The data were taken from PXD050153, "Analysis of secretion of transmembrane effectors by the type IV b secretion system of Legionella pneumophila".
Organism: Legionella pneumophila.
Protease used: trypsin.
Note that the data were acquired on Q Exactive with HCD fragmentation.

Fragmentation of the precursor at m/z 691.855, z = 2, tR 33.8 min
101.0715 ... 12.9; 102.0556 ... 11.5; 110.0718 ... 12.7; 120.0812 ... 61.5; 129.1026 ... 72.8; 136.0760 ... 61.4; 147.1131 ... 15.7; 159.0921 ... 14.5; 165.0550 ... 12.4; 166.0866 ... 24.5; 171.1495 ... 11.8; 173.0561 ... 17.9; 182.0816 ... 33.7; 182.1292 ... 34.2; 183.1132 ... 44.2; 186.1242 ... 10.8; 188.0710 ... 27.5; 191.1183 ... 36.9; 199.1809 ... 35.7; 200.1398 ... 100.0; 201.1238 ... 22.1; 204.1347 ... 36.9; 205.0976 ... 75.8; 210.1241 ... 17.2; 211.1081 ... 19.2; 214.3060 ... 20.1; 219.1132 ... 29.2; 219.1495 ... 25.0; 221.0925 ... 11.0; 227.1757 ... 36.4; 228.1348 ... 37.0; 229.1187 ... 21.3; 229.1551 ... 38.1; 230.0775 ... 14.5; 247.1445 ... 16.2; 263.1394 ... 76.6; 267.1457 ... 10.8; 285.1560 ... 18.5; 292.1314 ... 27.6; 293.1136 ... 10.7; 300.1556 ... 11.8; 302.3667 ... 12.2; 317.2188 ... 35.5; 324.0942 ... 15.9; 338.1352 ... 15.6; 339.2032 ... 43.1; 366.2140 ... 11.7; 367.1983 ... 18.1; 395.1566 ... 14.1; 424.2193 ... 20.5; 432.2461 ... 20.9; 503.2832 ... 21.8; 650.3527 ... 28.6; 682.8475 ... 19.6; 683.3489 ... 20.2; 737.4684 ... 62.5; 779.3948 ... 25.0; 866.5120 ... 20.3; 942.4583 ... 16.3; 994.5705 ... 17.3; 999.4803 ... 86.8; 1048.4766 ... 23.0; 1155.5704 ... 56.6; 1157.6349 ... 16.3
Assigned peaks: 200.1398 is a2, 999.4803 is y9, 129.1026 is y1-H2O, 120.0812 is F immonium, 136.0760 is Y immonium, 1155.5704 is y11, 228.1348 is b2, 191.1183 is internal-FA-CO, 204.1347 is y2, 317.2188 is y3, 219.1132 is internal-FA, 650.3527 is y6, 779.3948 is y7, 1048.4766 is b10-H2O, 201.1238 is internal-DL-CO, 503.2832 is y5, 229.1187 is internal-DL, 432.2461 is y4, 424.2193 is b5-NH3, 683.3489 is precursor-H2O²⁺+i, 682.8475 is precursor-H2O²⁺, 211.1081 is b2-NH3, 285.1560 is b3, 367.1983 is b4-NH3, 210.1241 is b2-H2O, 942.4583 is y8, 147.1131 is y1, 101.0715 is a1, 300.1556 is internal-ADL, 366.2140 is b4-H2O, 102.0556 is E immonium, 221.0925 is internal-GY, 267.1457 is b3-H2O, 186.1242 is y2-H2O, 293.1136 is internal-YE
Proposed sequence: QVGVGYEFADLGK
Probability: 99%
Modifications: none
Monoisotopic mass: 1381.6878 Da
Share of listed intensity explained: 56%
Precursor neutral mass: 1381.695 Da